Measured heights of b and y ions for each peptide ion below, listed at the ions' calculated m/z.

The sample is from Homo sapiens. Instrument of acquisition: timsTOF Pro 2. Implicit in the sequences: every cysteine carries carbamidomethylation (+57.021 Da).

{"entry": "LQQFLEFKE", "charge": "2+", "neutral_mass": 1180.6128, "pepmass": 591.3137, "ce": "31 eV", "mz_array": [1068.536, 940.477, 906.472, 812.419, 759.404, 665.350, 630.361, 552.266, 517.277, 423.224, 370.208, 276.155, 242.150], "intensity_array": [32, 100, 8, 59, 16, 29, 54, 44, 29, 48, 29, 27, 48], "annotation": ["y8", "y7", "b7", "y6", "b6", "y5", "b5", "y4", "b4", "y3", "b3", "y2", "b2"]}

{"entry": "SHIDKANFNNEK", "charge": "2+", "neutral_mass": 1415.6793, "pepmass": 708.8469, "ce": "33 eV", "mz_array": [1270.581, 1192.596, 1141.538, 1079.512, 1027.496, 964.485, 913.453, 836.390, 766.384, 765.353, 652.341, 651.310, 581.304, 453.209, 390.198, 338.182, 225.098], "intensity_array": [66, 13, 70, 66, 30, 95, 66, 81, 65, 88, 66, 56, 79, 56, 100, 35, 27], "annotation": ["b11", "y10", "b10", "y9", "b9", "y8", "b8", "y7", "b7", "y6", "b6", "y5", "b5", "b4", "y3", "b3", "b2"]}

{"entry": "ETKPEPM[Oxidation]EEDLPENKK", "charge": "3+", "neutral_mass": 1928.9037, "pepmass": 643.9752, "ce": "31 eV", "mz_array": [1315.572, 1202.488, 1101.542, 1087.461, 972.500, 958.419, 900.938, 892.406, 850.414, 843.457, 829.376, 786.367, 728.430, 673.319, 658.290, 624.792, 615.346, 585.288, 551.275, 544.234, 518.293, 486.753, 479.713, 456.245, 389.251, 364.719, 359.193, 308.177], "intensity_array": [13, 24, 74, 25, 13, 16, 46, 28, 27, 33, 38, 47, 44, 84, 49, 45, 100, 32, 53, 36, 33, 59, 36, 30, 29, 33, 29, 47], "annotation": ["b11", "b10", "y9", "b9", "y8", "b8", "y15(2+)", "b15(2+)", "y14(2+)", "y7", "b7", "y13(2+)", "y6", "y11(2+)", "b11(2+)", "y10(2+)", "y5", "b5", "y9(2+)", "b9(2+)", "y4", "y8(2+)", "b8(2+)", "b4", "y3", "y6(2+)", "b3", "y5(2+)"]}

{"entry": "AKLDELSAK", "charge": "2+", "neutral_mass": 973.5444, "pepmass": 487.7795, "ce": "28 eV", "mz_array": [903.515, 828.446, 775.420, 757.409, 670.377, 662.336, 557.293, 547.309, 428.250, 418.266, 313.223, 305.182, 218.150], "intensity_array": [1, 5, 100, 9, 5, 38, 5, 11, 3, 6, 5, 6, 3], "annotation": ["y8", "b8", "y7", "b7", "b6", "y6", "b5", "y5", "b4", "y4", "b3", "y3", "y2"]}

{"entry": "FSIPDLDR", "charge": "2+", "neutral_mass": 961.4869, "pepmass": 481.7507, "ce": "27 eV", "mz_array": [815.426, 728.394, 673.356, 615.310, 518.257, 445.245, 403.230, 235.108], "intensity_array": [18, 38, 4, 100, 7, 7, 14, 7], "annotation": ["y7", "y6", "b6", "y5", "y4", "b4", "y3", "b2"]}

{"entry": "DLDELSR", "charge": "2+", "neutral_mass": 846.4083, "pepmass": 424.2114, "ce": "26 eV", "mz_array": [732.389, 619.305, 504.278, 473.188, 375.235, 344.145, 262.151, 229.118], "intensity_array": [1, 100, 16, 3, 9, 4, 3, 4], "annotation": ["y6", "y5", "y4", "b4", "y3", "b3", "y2", "b2"]}